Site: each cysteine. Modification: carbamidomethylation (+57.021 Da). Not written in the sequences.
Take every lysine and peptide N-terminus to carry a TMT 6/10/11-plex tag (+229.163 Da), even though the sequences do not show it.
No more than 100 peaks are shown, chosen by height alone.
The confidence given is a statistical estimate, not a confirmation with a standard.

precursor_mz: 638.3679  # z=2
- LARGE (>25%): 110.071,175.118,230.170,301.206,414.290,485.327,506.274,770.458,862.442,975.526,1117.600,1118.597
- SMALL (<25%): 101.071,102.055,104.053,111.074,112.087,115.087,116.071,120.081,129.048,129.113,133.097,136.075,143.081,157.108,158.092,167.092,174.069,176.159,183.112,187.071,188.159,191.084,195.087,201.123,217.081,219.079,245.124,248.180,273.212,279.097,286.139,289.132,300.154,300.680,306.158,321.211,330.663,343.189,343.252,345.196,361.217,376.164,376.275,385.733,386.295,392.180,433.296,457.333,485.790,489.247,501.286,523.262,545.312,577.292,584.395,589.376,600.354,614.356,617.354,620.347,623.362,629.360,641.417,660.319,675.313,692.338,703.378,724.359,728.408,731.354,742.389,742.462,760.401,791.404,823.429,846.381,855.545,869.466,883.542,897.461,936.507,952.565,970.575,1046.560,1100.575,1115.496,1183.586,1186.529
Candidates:
- ALAVGEISMR: 99%
Mods: only the fixed ones
Elemental formula: C52[13C]4H99N14[15N]O16S
Theoretical neutral mass: 1274.7219 Da
Precursor mass error: -0.5 ppm
Share of listed intensity explained: 54%
Bond coverage: 9 of 9
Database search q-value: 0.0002
Source protein: Cilia and flagella associated protein 94 (NEMVEDRAFT_v1g98950, A7RZG1)
Position in protein: 145-154
Precursor neutral mass: 1274.721 Da
Stretches of unproven order: none
Explained peaks:
imm E	102.055
imm M	104.053
imm R-NH3	112.087
imm R	129.113
y1-H2O	157.108
y1-NH3	158.092
y1	175.118
internal IS-H2O	183.112
internal GE	187.071
internal SM-CO	191.084
internal IS	201.123
internal SM	219.079
cleaved tag	230.170
a1	273.212
internal VGE	286.139
y2-NH3	289.132
internal GEI	300.154
b1	301.206
y2	306.158
y3-NH3	376.164
a2	386.295
b2	414.290
a3	457.333
b3	485.327
y4-NH3	489.247
y4	506.274
b4	584.395
prec-H2O^2	629.360
b5	641.417
y6-NH3	675.313
y6	692.338
a6	742.462
b6	770.458
y7	791.404
a7	855.545
y8	862.442
b7	883.542
b8-H2O	952.565
b8	970.575
y9	975.526

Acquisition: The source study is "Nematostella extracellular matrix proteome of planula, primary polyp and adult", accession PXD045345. The origin of the sample is Nematostella vectensis. Recorded for this sample: material: decellularized mesoglea (extracellular matrix). Proteins were subjected to digestion with trypsin. Tandem mass spectra were obtained on Q Exactive.